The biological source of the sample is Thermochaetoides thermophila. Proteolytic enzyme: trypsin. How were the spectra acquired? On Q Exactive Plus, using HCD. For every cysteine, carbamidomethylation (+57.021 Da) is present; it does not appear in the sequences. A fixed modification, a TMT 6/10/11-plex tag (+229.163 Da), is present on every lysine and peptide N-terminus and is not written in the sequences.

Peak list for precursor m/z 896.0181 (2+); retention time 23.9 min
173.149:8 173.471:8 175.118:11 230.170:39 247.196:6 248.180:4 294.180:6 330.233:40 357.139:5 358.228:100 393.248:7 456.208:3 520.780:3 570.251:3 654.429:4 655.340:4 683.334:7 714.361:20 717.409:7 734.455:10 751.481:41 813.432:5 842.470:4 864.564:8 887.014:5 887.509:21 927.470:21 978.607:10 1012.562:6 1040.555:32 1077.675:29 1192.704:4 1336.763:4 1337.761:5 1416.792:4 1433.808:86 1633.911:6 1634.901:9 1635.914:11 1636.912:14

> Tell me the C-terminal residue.
Arginine, R.

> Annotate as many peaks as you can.
y1 175.118, tag ion 230.170, int PPV 294.180, a1 330.233, int PGSD 357.139, b1 358.228, int PPVV 393.248, int PGSDV 456.208, int PGSDVN 570.251, y6 654.429, b5 714.361, y14 2+ 717.409, y7-NH3 734.455, y7 751.481, b6 813.432, y8 864.564, prec-H2O 2+ 887.014, prec-NH3 2+ 887.509, b7 927.470, y9 978.607, a8 1012.562, b8 1040.555, y10 1077.675, y11 1192.704, y13 1336.763, y13 isotope 1337.761, y14-NH3 1416.792, y14 1433.808

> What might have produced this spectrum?
QPGSDVNLPPVVLAR [0.99]

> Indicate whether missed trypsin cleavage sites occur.
None were missed.